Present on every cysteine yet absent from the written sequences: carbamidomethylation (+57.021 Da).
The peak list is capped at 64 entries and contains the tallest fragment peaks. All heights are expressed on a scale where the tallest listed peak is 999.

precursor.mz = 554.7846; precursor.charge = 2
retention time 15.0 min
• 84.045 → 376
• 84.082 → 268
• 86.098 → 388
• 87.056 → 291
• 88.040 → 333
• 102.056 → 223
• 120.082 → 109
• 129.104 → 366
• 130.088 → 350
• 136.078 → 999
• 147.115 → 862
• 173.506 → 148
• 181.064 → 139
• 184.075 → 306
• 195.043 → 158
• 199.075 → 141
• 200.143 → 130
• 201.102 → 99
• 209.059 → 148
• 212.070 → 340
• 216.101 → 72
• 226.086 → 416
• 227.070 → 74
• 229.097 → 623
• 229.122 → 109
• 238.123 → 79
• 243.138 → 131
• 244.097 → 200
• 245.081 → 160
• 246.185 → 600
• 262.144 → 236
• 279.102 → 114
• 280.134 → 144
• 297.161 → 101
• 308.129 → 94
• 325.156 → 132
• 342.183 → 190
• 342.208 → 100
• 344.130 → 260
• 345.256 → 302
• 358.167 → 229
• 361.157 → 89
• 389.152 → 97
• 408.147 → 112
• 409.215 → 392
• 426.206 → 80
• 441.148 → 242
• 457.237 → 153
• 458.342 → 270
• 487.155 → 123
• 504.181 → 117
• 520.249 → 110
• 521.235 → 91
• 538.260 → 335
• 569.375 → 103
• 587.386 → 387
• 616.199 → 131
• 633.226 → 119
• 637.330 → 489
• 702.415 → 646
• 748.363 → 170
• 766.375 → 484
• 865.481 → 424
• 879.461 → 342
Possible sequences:
  ENYDELVVK | 99%
Error: +8.9 ppm; Matched intensity: 58%; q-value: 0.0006; From protein: Vacuolar transporter chaperone complex subunit 4 (VTC4, P47075); Residues: 158-166; Neutral mass: 1107.555 Da; Order taken from the database: E1-N2
Peak labels: imm(E-H2O) = 84.045 | imm(K-NH3) = 84.082 | imm(L/I) = 86.098 | imm(N) = 87.056 | imm(D) = 88.040 | a1 = 102.056 | y1-H2O = 129.104 | y1-NH3 = 130.088 | imm(Y) = 136.078 | y1 = 147.115 | a2 = 216.101 | b2-H2O = 226.086 | b2-NH3 = 227.070 | int EL = 243.138 | b2 = 244.097 | int DE = 245.081 | y2 = 246.185 | int YD = 279.102 | int ELV = 342.208 | y3 = 345.256 | int DEL = 358.167 | b3-H2O = 389.152 | int YDE = 408.147 | int DELV = 457.237 | y4 = 458.342 | b4-H2O = 504.181 | int YDEL = 521.235 | y5-H2O = 569.375 | y5 = 587.386 | b5-H2O = 633.226 | y6 = 702.415 | y7 = 865.481

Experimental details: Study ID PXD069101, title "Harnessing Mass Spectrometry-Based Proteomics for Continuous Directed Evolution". Taxon: Saccharomyces cerevisiae. Sample conditions: method: nano C18 LC, Orbitrap Fusion DDA, label-free. Enzyme used for proteolysis: trypsin. Ions fragmented via HCD.